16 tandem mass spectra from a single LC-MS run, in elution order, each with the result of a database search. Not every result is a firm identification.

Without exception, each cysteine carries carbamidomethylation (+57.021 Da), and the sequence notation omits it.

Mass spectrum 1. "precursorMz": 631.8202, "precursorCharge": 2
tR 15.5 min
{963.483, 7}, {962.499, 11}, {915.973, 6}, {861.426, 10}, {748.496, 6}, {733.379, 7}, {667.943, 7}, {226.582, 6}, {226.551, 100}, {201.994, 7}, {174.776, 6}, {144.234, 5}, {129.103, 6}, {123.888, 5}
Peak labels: {"y7": 733.379, "y8 +Q": 861.426, "y9 +T": 962.499}
Assignment: ATQTQESSALAR
Estimated confidence: probable

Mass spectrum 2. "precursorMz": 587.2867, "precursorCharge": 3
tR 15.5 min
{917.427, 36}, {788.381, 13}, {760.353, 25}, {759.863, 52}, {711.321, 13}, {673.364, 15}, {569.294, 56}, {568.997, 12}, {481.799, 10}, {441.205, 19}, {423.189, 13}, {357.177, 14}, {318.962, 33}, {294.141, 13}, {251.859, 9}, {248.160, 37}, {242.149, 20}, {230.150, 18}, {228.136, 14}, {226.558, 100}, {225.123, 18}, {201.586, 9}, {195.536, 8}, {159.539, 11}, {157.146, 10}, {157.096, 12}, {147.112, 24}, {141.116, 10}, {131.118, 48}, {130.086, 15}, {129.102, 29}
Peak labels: {"y6": 673.364, "y7 +D": 788.381, "y8 +E": 917.427, "y13++": 711.321, "y14++ +P": 759.863, "b2 +LQ": 242.149, "b2-NH3": 225.123, "internal EVQ": 357.177}
Assignment: LQPSSDSKEDAEVQAR
Estimated confidence: probable

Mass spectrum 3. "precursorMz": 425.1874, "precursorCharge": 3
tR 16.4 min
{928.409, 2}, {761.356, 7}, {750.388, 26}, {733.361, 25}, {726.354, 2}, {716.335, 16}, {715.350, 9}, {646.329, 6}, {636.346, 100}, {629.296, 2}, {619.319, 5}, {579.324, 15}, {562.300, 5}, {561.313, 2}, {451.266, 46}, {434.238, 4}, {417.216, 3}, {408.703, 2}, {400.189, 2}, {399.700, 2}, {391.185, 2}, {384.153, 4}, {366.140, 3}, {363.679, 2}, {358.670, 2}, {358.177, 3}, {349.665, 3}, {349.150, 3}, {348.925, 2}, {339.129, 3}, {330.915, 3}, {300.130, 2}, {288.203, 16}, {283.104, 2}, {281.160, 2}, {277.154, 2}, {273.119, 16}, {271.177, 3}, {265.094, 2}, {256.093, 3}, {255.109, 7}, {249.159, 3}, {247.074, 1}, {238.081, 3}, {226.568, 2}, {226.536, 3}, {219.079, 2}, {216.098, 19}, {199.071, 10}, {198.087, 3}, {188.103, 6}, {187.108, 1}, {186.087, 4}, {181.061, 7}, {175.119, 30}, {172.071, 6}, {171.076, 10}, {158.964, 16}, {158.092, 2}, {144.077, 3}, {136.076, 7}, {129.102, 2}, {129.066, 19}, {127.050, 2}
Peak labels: {"y1 +R": 175.119, "y5": 629.296, "y6 +P": 726.354, "y6++": 363.679, "y8 +DS": 928.409, "y1-NH3": 158.092, "a2": 187.108}
Assignment: VDMDSPTDTHR
Estimated confidence: probable

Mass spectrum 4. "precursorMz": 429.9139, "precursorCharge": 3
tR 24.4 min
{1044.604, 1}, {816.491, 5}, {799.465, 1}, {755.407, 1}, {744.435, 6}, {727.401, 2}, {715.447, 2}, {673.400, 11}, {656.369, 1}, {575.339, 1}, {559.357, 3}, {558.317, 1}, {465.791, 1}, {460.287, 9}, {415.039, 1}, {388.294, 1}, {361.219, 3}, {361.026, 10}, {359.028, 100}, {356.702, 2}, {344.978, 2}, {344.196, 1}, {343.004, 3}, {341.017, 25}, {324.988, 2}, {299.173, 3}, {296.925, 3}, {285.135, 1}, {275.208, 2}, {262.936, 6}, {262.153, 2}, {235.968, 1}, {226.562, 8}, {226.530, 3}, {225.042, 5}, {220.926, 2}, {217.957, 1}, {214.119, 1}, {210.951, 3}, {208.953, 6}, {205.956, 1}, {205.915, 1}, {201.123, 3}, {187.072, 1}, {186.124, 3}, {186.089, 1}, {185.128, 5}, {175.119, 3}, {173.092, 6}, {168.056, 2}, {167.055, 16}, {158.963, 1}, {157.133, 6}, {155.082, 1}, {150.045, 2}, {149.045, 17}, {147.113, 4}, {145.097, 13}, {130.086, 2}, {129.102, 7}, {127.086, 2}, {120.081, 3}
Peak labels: {"y1 +K": 147.113, "y2 +K": 275.208, "y3 +I": 388.294, "y6 +NNV": 715.447, "y7 +T": 816.491, "y9 +DI": 1044.604, "y10++ +A": 558.317, "b2 +TA": 173.092, "y1-H2O": 129.102, "y1-NH3": 130.086, "y7-NH3": 799.465, "b2-H2O": 155.082, "a2": 145.097}
Assignment: TAADITNNVIKK
Estimated confidence: probable
Probable second peptide in the scan: LANVVVSR [z=2] - y1 175.119, b2 185.128, y2 262.153, b3 299.173, y3 361.219, y4 460.287, y5 559.357, y6 673.400, y7 744.435

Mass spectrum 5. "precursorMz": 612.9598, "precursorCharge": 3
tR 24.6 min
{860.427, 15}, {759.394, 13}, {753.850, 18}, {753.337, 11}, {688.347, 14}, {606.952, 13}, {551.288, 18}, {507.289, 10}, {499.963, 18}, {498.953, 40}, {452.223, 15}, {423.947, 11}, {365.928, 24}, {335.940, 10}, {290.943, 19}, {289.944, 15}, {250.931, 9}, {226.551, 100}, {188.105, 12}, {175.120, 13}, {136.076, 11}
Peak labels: {"y1 +R": 175.120, "y3 +YN": 452.223, "y4 +V": 551.288, "y5 +H": 688.347, "y6 +A": 759.394, "y7 +T": 860.427, "y12-NH3++": 753.337, "a2": 188.105, "precursor-H2O+++": 606.952, "immonium Y": 136.076}
Assignment: QSVQENQYTAHVYNR
Estimated confidence: probable

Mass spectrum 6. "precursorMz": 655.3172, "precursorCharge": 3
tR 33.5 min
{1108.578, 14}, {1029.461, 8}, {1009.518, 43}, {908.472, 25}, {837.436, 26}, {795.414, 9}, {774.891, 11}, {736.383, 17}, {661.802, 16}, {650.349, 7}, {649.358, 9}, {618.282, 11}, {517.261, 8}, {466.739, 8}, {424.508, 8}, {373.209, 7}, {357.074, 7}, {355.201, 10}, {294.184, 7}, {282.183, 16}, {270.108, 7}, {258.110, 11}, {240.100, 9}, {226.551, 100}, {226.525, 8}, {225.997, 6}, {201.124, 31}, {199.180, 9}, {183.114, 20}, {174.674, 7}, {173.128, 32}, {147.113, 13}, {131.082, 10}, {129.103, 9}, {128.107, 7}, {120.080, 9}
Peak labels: {"y1 +K": 147.113, "y2 +F": 294.184, "y7": 795.414, "y8++ +H": 466.739, "y9++ +T": 517.261, "y11++ +SD": 618.282, "y12++ +S": 661.802, "y14++ +LL": 774.891, "y1-H2O": 129.103, "b3-H2O": 270.108, "a2": 131.082, "immonium F": 120.080}
Assignment: ASEQLLSSDTHTNTANFK
Estimated confidence: probable

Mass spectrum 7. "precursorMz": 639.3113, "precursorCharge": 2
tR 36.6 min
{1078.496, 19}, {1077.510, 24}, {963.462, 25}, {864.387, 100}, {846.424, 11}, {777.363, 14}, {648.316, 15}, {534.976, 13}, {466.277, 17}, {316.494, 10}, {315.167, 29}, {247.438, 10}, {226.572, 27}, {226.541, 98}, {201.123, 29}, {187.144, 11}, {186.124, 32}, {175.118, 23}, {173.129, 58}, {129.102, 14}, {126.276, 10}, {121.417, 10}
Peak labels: {"y1 +R": 175.118, "y5": 648.316, "y6 +E": 777.363, "y7 +S": 864.387, "y8 +V": 963.462, "y9 +N": 1077.510, "b2 +SL": 201.123, "b3 +N": 315.167, "a2": 173.129}
Assignment: SLNVSECEIAR
Estimated confidence: confident

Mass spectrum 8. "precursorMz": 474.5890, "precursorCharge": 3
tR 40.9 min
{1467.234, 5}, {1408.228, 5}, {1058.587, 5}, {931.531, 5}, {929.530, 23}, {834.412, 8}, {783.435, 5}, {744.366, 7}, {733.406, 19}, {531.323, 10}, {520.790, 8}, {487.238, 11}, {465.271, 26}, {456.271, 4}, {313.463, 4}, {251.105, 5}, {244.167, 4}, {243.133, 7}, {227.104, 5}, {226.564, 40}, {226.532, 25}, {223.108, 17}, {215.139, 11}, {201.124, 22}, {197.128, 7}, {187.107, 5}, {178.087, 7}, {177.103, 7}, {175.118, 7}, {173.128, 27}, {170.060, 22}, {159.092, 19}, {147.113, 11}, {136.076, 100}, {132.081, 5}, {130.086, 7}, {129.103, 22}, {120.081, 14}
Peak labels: {"y1 +K": 147.113, "y6": 733.406, "y8 +PV": 929.530, "y8++": 465.271, "y9 +E": 1058.587, "b2 +YS": 251.105, "y1-H2O": 129.103, "y1-NH3": 130.086, "y8-H2O++": 456.271, "y9-H2O++": 520.790, "a2": 223.108, "internal SL-CO": 173.128, "internal VS": 187.107, "internal PV": 197.128, "internal SL": 201.124, "internal LE-CO": 215.139, "internal EP": 227.104, "internal LE": 243.133, "immonium Y": 136.076}
Assignment: YSLEPVSKELEK
Estimated confidence: probable

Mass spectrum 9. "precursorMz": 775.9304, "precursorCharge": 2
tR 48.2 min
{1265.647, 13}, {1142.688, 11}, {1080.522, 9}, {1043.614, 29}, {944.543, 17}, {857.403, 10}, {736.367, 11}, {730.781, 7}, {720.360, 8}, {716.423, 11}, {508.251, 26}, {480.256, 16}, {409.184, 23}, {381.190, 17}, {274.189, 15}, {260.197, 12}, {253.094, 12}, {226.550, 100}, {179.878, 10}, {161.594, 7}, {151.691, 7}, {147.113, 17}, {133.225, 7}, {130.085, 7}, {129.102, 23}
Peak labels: {"y1 +K": 147.113, "y2 +L": 260.197, "y8": 716.423, "y10 +EV": 944.543, "y11 +V": 1043.614, "y12 +V": 1142.688, "b4": 409.184, "b5 +V": 508.251, "b7 +VE": 736.367, "y1-NH3": 130.085, "a2": 129.102, "a4": 381.190, "a5": 480.256, "internal DH": 253.094}
Assignment: GVDHVVEVGGAGTILK
Estimated confidence: probable

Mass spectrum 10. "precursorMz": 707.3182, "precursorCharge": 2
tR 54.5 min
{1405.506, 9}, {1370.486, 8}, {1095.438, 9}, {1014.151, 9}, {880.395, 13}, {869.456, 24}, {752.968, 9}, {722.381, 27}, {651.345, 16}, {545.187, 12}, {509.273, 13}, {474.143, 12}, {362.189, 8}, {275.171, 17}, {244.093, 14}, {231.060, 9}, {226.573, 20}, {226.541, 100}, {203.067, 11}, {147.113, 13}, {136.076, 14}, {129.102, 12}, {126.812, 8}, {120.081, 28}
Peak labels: {"y1 +K": 147.113, "y2 +Q": 275.171, "y4 +SF": 509.273, "y6 +AA": 651.345, "y7 +A": 722.381, "y8 +F": 869.456, "b2 +DD": 231.060, "b4 +QD": 474.143, "b5 +A": 545.187, "y1-H2O": 129.102, "a2": 203.067, "internal DQ": 244.093, "immonium F": 120.081}
Assignment: DDQDAFAAASFQK
Estimated confidence: confident

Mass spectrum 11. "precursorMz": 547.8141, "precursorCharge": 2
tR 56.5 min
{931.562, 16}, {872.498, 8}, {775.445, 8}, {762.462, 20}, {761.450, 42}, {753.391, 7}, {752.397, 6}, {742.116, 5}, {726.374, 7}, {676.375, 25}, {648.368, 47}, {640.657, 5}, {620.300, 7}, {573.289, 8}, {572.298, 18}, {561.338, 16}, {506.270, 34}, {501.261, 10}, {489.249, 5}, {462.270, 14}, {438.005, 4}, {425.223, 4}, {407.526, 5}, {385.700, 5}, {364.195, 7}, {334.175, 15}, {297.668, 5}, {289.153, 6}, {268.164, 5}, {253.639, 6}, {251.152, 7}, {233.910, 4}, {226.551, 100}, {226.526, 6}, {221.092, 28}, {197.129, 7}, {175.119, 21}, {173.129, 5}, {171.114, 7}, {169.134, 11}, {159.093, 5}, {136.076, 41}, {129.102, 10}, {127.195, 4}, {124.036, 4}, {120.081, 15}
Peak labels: {"y1 +R": 175.119, "y4 +STV": 462.270, "y5 +V": 561.338, "y6 +S": 648.368, "y7 +L": 761.450, "y9 +GL": 931.562, "b2 +YG": 221.092, "b3 +L": 334.175, "immonium Y": 136.076}
Assignment: YGLLSVSTVR
Estimated confidence: confident

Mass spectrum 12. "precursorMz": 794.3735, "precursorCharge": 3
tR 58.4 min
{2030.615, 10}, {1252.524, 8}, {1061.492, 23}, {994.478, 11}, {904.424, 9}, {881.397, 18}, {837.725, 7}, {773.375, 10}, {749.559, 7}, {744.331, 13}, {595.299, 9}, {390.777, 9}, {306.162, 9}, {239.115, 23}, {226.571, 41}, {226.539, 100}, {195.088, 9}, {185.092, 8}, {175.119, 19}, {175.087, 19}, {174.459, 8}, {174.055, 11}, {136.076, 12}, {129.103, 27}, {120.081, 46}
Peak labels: {"y1 +R": 175.119, "y5": 744.331, "y6 +H": 881.397, "y7 +I": 994.478, "b2 +TH": 239.115, "immonium Y": 136.076}
Assignment: THM(ox)LDLISTTEEIHYENYR
Estimated confidence: probable

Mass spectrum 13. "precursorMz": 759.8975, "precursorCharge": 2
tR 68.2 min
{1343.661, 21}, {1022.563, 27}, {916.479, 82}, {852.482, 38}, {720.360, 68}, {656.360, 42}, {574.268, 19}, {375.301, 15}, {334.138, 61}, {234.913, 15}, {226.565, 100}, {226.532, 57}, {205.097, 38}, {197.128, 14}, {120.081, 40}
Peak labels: {"y6": 720.360, "y8 +PV": 916.479, "b2 +FG": 205.097, "b3 +E": 334.138, "y6-CH4SO": 656.360, "y8-CH4SO": 852.482, "internal PV": 197.128, "immonium F": 120.081}
Assignment: FGEVGLPVPSM(ox)EIK
Estimated confidence: probable

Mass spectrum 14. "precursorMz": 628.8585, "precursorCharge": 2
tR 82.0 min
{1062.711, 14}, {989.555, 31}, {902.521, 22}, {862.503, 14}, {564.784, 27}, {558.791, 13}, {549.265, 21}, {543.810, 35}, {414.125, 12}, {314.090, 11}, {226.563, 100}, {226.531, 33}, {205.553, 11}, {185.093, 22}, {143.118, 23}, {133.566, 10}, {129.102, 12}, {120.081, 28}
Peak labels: {"y8": 902.521, "y9 +S": 989.555, "y10++ +P": 543.810, "y1-H2O": 129.102, "a2": 143.118}
Assignment: GLPSLDSVDLLK
Estimated confidence: probable

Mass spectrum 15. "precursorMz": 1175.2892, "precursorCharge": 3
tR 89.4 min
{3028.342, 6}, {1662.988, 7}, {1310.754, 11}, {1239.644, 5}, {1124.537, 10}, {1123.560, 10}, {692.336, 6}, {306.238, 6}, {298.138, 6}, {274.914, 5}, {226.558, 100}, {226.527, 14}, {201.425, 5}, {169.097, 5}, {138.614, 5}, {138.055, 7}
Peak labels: {"y9": 1123.560, "b13": 1310.754, "b17": 1662.988}
Assignment: KLVGNPALEFVAAPALAPAEVQVDPALM(ox)EQYQK
Estimated confidence: possible

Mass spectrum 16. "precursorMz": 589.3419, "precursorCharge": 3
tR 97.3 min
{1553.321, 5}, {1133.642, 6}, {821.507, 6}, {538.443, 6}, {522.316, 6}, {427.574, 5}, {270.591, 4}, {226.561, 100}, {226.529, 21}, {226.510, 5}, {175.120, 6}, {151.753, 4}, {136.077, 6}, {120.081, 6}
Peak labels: {"y1 +R": 175.120, "y4 +IHP": 522.316, "y7 +SLV": 821.507, "immonium F": 120.081}
Assignment: GALPFFAAGISLVIHPR
Estimated confidence: possible

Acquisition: Sample source (organism): Fomitopsis pinicola. Proteins run briefly into SDS-PAGE, excised as a single band, trypsin digested; peptides analysed by LC-MS/MS on an Orbitrap (Q-Exactive HF / Exploris 480). Proteins were proteolysed with trypsin. Instrument used: Orbitrap Exploris 480.